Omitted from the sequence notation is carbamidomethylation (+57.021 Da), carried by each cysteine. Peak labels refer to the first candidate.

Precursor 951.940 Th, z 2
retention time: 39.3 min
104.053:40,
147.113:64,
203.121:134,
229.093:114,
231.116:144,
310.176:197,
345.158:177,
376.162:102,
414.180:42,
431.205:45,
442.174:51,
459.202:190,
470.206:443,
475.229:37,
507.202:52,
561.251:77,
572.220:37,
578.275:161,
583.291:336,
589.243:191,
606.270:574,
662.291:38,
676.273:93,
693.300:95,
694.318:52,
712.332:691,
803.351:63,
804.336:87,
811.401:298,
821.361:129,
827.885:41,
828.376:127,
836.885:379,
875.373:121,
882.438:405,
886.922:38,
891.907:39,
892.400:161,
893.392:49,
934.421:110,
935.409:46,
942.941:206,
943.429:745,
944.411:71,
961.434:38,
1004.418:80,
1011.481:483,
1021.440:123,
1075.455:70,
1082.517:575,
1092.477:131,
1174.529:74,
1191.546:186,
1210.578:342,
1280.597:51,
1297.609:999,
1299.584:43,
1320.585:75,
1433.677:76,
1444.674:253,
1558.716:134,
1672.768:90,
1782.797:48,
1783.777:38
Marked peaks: 104.053 immonium M; 147.113 y1; 203.121 a2; 229.093 internal NN; 231.116 b2; 310.176 y2; 345.158 b3; 376.162 internal NNF; 431.205 a4; 442.174 b4-NH3; 459.202 b4; 470.206 y3; 475.229 internal VNNF; 578.275 a5; 583.291 y4; 589.243 b5-NH3; 606.270 b5; 676.273 b6-NH3; 693.300 b6; 694.318 y5-H2O; 712.332 y5; 803.351 b7-H2O; 804.336 b7-NH3; 811.401 y6; 821.361 b7; 827.885 y14-H2O++; 828.376 y14-NH3++; 836.885 y14++; 875.373 b8-NH3; 882.438 y7; 892.400 b8; 942.941 parent-H2O++; 943.429 parent-NH3++; 1004.418 b9-NH3; 1011.481 y8; 1021.440 b9; 1075.455 b10-NH3; 1082.517 y9; 1092.477 b10; 1174.529 b11-NH3; 1191.546 b11; 1210.578 y10; 1297.609 y11; 1320.585 b12; 1433.677 b13; 1444.674 y12; 1558.716 y13; 1672.768 y14
Shortlist:
1. MVNNFSQAEAVELCYK - 0.99
Explained intensity: 93%
Neutral mass: 1901.865 Da

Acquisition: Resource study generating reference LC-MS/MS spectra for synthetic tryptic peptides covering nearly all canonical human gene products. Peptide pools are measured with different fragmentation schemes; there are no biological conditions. Sample conditions: run type: standard. MS/MS fragmentation: HCD. The sample consists of synthetic peptides.